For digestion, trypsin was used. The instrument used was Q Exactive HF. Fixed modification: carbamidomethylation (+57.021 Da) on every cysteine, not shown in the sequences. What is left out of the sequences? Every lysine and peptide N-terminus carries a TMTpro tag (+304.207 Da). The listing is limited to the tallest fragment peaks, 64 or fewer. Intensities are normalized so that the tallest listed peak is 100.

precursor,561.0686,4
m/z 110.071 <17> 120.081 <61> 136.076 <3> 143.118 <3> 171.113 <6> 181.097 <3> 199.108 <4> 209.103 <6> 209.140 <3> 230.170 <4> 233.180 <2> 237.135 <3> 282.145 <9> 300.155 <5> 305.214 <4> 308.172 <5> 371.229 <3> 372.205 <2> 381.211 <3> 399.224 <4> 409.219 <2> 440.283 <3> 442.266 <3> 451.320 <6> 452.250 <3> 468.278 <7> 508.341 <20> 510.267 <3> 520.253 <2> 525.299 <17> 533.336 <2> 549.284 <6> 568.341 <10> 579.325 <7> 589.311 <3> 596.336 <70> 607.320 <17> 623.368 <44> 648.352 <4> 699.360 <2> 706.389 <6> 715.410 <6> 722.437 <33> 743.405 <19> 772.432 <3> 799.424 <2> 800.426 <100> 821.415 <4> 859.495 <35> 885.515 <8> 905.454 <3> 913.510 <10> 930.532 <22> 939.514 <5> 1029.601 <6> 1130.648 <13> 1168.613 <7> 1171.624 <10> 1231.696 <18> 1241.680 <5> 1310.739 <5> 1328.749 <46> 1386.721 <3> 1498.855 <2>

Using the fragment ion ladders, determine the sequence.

The precursor at m/z 561.0686, charge 4+, has a neutral mass of 2240.245 Da.

y ladder (C-terminus first), start = water + proton (19.018):
y1 451.320: +432.302 = K(+304.21)
y2 508.341: +57.021 = G
y3 623.368: +115.027 = D
y4 722.437: +99.069 = V
y5 859.495: +137.058 = H
y6 930.532: +71.037 = A
y7 1029.601: +99.069 = V
y8 1130.648: +101.047 = T
y9 1231.696: +101.048 = T
y10 1328.749: +97.053 = P
y12 1498.855: +170.106 = tentatively A + V, or G + L/I, order unknown
From the end of the y ladder to the whole peptide (MH+): 742.40 = residues not identified by this step

b ladder, read from the N-terminal end, beginning with a proton (1.007):
b1 468.278: +467.271 = Y with the terminal +304.21
b2 525.299: +57.021 = G
b3 596.336: +71.037 = A
b4 743.405: +147.069 = F
b5 800.426: +57.021 = G
b6 913.510: +113.084 = L/I

This spectrum was matched to YGAFGLPTTVAHVDGK, which has a computed mass of 2240.245 Da. The mass differences alone cannot distinguish L from I.

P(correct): 0.99
Peak annotations: y1 +K at 451.32; y2 +G at 508.34; y3 +D at 623.37; y4 +V at 722.44; y5 +H at 859.50; y6 +A at 930.53; y7 +V at 1029.60; y8 +T at 1130.65; y9 +T at 1231.70; y10 +P at 1328.75; y12 +GL at 1498.86; b1 +Y at 468.28; b2 +G at 525.30; b3 +A at 596.34; b4 +F at 743.41; b5 +G at 800.43; b6 +L at 913.51; y10-H2O at 1310.74; a1 at 440.28; a3 at 568.34; a4 at 715.41; a5 at 772.43; a6 at 885.52; internal-GL-CO at 143.12; internal-GL at 171.11; internal-PT-H2O at 181.10; internal-PT at 199.11; internal-AH at 209.10; internal-HV-CO at 209.14; internal-HV at 237.14; internal-PTT-H2O at 282.15; internal-PTT at 300.16; internal-VAH at 308.17; internal-PTTV at 399.22; internal-TVAH at 409.22; internal-PTTVAH at 607.32; imm. H at 110.07; imm. F at 120.08; imm. Y at 136.08; whole tag at 305.21